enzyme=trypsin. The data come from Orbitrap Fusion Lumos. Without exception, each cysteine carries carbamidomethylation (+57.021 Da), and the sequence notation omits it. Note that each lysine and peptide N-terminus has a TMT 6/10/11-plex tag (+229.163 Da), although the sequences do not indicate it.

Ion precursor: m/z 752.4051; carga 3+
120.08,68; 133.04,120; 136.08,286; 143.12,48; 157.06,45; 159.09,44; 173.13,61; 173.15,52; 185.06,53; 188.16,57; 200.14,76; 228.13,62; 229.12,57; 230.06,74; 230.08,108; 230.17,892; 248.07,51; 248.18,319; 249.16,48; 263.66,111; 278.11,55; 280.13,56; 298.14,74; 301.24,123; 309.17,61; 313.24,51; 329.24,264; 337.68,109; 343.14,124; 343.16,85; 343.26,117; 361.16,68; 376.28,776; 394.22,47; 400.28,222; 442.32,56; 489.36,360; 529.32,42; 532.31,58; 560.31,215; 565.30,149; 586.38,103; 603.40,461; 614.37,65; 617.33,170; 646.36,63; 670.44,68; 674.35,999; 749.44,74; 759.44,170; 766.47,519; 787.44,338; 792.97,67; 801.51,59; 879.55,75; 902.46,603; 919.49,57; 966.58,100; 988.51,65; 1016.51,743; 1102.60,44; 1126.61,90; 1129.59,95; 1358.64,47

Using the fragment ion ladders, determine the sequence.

Neutral mass 2254.193 Da (precursor m/z 752.4051, 3+).

The y series goes from the C-terminus, and its starting value is water plus a proton (19.018):
y1 376.28: +357.26 = K(+229.16)
y2 489.36: +113.08 = L/I
y3 603.40: +114.04 = N
y4 766.47: +163.07 = Y
y5 879.55: +113.08 = L/I
y6 966.58: +87.03 = S
y7 1126.61: +160.03 = C(+57.02)
MH+ - last y ion: 1128.59 = an unresolved gap

b series, read from the N-terminus, starting from a proton (1.007):
b1 329.24: +328.23 = V with the terminal +229.16
b2 400.28: +71.04 = A
b3 560.31: +160.03 = C(+57.02)
b4 617.33: +57.02 = G
b5 674.35: +57.02 = G
b6 787.44: +113.09 = L/I
b7 902.46: +115.02 = D
b8 1016.51: +114.05 = N
b9 1129.59: +113.08 = L/I

The matched peptide reads VACGGLDNICSIYNLK and has a calculated mass of 2254.186 Da. Note that the steps do not separate L from I.

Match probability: 0.99
Fragment matches: 376.28 (y1), 489.36 (y2), 603.40 (y3), 766.47 (y4), 879.55 (y5), 966.58 (y6), 1126.61 (y7), 329.24 (b1), 400.28 (b2), 560.31 (b3), 617.33 (b4), 674.35 (b5), 787.44 (b6), 902.46 (b7), 1016.51 (b8), 1129.59 (b9), 586.38 (y3-NH3), 749.44 (y4-NH3), 1358.64 (b11-H2O), 301.24 (a1), 532.31 (a3), 646.36 (a5), 759.44 (a6), 988.51 (a8), 200.14 (int NI-CO), 228.13 (int NI), 229.12 (int LD), 230.06 (int CS-H2O), 230.08 (int DN), 248.07 (int CS), 278.11 (int YN), 343.14 (int ICS-H2O), 343.16 (int LDN), 361.16 (int ICS), 133.04 (Imm-C(cam)), 136.08 (Imm-Y), 230.17 (intact tag)